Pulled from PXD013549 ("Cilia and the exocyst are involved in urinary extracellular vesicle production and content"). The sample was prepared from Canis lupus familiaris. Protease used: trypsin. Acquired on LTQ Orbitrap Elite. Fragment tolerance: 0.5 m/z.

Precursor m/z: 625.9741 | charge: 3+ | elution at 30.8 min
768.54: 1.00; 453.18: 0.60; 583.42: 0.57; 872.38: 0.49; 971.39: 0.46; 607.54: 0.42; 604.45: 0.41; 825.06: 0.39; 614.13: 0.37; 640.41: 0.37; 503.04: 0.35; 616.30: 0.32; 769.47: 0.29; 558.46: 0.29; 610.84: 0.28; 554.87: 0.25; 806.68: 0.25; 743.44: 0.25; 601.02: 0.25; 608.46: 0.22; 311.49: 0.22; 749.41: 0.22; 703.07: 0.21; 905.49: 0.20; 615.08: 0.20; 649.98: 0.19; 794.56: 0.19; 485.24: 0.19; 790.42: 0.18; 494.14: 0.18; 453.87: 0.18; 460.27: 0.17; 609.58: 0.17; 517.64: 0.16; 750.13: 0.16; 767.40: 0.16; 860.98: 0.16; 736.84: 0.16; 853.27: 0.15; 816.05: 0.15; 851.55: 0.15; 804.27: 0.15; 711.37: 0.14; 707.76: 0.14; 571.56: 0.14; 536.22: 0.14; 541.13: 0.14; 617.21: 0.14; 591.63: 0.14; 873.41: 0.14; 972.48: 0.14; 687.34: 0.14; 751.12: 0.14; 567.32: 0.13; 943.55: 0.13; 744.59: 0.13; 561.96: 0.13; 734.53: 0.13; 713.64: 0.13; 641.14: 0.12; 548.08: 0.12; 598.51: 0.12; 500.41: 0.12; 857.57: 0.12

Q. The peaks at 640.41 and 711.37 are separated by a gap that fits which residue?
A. The residue matching the gap of 70.96 is alanine (A), residue mass 71.04.

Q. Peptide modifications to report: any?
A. No, there is none to report.

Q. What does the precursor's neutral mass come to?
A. Neutral mass = 3 × (m/z − 1.00728) = 1874.900 Da.

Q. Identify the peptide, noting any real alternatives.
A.
#1 ARGEEAEEVHGAHSAVAR - 0.99

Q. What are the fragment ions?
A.
  453.18 y9(2+)
  503.04 y10(2+)
  554.87 b10(2+)
  567.32 y11(2+)
  583.42 b11(2+)
  614.13 b6
  615.08 b6 M+1
  640.41 y6
  687.34 b13(2+)
  711.37 y7
  743.44 b7
  744.59 b7 M+1
  768.54 y8
  769.47 y8 M+1
  816.05 b16(2+) or y16-H2O(2+)
  825.06 y16(2+)
  851.55 b17(2+)
  872.38 b8
  873.41 b8 M+1
  905.49 y9
  971.39 b9
  972.48 b9 M+1

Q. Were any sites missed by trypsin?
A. 1 found, after R2.

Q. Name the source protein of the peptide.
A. Syntaxin 11 (LOC119879140, A0A8C0Q5P2), residues 237 to 254; the same sequence is also encoded elsewhere (other genes: 1).

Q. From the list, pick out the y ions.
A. y6, y7, y8, y9, y10, y11 and y16.